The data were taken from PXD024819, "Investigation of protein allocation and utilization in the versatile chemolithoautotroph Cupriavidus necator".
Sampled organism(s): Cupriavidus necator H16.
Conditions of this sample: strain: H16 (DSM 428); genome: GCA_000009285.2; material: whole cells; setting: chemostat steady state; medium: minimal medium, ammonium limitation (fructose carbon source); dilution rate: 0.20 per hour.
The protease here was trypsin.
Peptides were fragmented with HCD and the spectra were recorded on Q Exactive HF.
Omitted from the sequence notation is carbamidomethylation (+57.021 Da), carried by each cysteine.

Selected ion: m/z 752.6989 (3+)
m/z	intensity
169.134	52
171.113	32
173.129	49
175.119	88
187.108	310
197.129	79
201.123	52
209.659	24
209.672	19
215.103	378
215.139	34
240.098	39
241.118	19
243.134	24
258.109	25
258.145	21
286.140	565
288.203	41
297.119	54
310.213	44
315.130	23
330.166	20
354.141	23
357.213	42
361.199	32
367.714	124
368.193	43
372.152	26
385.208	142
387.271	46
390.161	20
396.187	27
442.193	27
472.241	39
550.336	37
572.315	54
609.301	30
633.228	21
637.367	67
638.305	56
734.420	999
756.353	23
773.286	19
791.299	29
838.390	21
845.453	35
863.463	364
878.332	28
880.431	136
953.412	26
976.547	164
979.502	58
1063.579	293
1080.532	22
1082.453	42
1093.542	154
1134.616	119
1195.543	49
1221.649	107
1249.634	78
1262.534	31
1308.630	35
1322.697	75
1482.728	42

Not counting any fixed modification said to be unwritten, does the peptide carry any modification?
No reportable modification.

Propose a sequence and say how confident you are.
#1 DVAVSSGSACTSASLEPSYVLR - 99%

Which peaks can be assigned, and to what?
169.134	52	?
171.113	32	internal VA
173.129	49	internal SL-28
175.119	88	y1
187.108	310	a2
197.129	79	?
201.123	52	internal SL
209.659	24	?
209.672	19	?
215.103	378	b2
215.139	34	internal LE-28
240.098	39	?
241.118	19	?
243.134	24	internal LE
258.109	25	?
258.145	21	a3
286.140	565	b3
288.203	41	y2
297.119	54	?
310.213	44	?
315.130	23	?
330.166	20	internal SLE
354.141	23	?
357.213	42	a4
361.199	32	?
367.714	124	y6(2+)
368.193	43	?
372.152	26	?
385.208	142	b4
387.271	46	y3
390.161	20	?
396.187	27	?
442.193	27	?
472.241	39	b5
550.336	37	y4
572.315	54	?
609.301	30	?
633.228	21	?
637.367	67	y5
638.305	56	?
734.420	999	y6
756.353	23	b9-18
773.286	19	?
791.299	29	?
838.390	21	?
845.453	35	y7-18
863.463	364	y7
878.332	28	?
880.431	136	?
953.412	26	?
976.547	164	y8
979.502	58	?
1063.579	293	y9
1080.532	22	?
1082.453	42	?
1093.542	154	?
1134.616	119	y10
1195.543	49	?
1221.649	107	y11
1249.634	78	?
1262.534	31	b14-18
1308.630	35	?
1322.697	75	y12
1482.728	42	y13

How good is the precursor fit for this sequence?
The calculated value is m/z 752.6986, and the resulting error is +0.4 ppm.